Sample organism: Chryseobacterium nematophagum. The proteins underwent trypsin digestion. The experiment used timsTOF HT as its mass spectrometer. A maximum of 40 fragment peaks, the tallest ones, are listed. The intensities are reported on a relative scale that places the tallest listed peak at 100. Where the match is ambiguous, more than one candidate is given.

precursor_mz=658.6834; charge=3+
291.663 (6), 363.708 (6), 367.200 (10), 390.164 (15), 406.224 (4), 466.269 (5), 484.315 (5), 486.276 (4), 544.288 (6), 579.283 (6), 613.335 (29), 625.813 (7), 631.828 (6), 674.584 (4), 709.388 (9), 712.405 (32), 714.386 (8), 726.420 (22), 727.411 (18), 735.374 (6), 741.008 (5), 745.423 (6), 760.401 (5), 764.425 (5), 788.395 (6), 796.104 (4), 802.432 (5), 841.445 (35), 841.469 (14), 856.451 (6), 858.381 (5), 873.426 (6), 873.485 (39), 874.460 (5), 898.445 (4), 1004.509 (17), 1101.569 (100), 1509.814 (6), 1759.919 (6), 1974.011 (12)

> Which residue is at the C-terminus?
Lysine (K)

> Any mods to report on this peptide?
No reportable modification.

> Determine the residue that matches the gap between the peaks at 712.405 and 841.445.
The spacing of 129.040 matches glutamate (E), whose residue mass is 129.043.

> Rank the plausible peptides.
{"IKELNQFPYEVFVYGK": "99%"}

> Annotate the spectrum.
ion	m/z
y3	367.200
y4	466.269
y5	613.335
y6	712.405
y7	841.445
y8	1004.509
y9	1101.569
b4	484.315
b6	726.420
b6^2	363.708
b7	873.485
b10^2	631.828
b6-17	709.388
b7-17	856.451
int PYE	390.164
int PYEVFV	735.374

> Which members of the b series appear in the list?
b4, b6, b7 and b10.